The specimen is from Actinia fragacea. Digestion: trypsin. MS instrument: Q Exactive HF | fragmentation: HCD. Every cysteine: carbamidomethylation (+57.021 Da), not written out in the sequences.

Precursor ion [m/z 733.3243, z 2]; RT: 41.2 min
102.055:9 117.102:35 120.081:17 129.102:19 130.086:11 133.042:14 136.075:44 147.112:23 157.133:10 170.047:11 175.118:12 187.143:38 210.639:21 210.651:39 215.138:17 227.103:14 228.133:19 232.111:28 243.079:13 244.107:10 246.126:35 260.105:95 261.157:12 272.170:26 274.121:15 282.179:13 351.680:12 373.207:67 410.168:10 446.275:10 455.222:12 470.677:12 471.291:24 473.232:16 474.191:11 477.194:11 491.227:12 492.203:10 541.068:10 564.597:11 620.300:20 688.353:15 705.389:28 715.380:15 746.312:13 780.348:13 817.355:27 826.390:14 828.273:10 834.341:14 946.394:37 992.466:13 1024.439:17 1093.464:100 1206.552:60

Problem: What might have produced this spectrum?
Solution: VCIFEAEEDPEK
Est. probability: 99%

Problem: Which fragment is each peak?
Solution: Imm-E = 102.055, Imm-F = 120.081, y1-18 = 129.102, y1-17 = 130.086, Imm-C(cam) = 133.042, y1 = 147.112, a2 = 232.111, b2 = 260.105, y3 = 373.207, FEAE internal = 477.194, y6 = 746.312, y7 = 817.355, y8 = 946.394, y10 = 1206.552